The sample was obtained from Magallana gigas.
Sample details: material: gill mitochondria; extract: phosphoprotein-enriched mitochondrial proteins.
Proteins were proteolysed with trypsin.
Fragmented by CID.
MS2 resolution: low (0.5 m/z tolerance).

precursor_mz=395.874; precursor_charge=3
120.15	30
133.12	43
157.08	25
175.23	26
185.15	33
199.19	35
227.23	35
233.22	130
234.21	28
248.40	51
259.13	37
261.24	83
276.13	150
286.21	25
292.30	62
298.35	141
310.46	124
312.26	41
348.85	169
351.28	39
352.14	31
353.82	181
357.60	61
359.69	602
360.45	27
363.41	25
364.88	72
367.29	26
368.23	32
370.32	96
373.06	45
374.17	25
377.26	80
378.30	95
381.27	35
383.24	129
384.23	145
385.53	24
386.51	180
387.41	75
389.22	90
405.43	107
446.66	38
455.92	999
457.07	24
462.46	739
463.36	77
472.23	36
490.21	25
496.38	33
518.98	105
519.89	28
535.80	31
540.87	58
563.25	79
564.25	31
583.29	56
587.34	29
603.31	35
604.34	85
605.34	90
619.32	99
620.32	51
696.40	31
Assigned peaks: 175.23 [y_1]; 233.22 [y_6^3+]; 276.13 [b_2]; 312.26 [y_2]; 348.85 [y_6^2+]; 377.26 [b_3]; 383.24 [y_3]; 405.43 [y_7^2+]; 455.92 [y_8^2+]; 490.21 [b_4]; 496.38 [y_4]; 583.29 [y_5]; 603.31 [b_5]; 696.40 [y_6]
Interpretation: DC(+57.02)TILSIAHR
Assignment confidence: 99%
Could also be: -
Mods: carbamidomethylation on C2 | Calculated monoisotopic mass: 1184.5972 Da | Explained intensity: 32% | Backbone bonds with an ion: 8 of 9 | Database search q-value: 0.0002